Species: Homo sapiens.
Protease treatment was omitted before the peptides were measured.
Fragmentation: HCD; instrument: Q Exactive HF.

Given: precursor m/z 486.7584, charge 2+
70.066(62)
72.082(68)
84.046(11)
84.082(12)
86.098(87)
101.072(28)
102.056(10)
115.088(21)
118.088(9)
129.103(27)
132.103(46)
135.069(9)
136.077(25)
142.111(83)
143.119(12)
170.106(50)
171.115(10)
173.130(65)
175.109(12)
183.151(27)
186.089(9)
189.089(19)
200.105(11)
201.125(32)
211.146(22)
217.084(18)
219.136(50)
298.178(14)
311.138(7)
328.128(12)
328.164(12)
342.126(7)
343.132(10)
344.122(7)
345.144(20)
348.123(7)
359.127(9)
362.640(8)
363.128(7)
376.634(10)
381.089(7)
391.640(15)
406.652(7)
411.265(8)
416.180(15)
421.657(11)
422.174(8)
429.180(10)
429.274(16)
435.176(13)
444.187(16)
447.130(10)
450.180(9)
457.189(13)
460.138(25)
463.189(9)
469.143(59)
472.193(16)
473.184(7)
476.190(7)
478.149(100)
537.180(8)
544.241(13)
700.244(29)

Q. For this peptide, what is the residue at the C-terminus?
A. Leucine or isoleucine [L/I].

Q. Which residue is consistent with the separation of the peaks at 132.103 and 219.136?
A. Gap of 87.033 observed, consistent with residue mass 87.032 for serine (S).

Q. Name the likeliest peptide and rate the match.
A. SEQAQPLSL
Probability: 99%

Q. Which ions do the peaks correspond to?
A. Imm-P at 70.07, Imm-E-H2O at 84.05, Imm-L/I at 86.10, Imm-Q at 101.07, Imm-E at 102.06, y1 at 132.10, a2 at 189.09, y2-H2O at 201.13, b2 at 217.08, y2 at 219.14, int(PLS) at 298.18, int(QAQ) at 328.16, b3 at 345.14, y4-H2O at 411.27, b4 at 416.18, y4 at 429.27, b5 at 544.24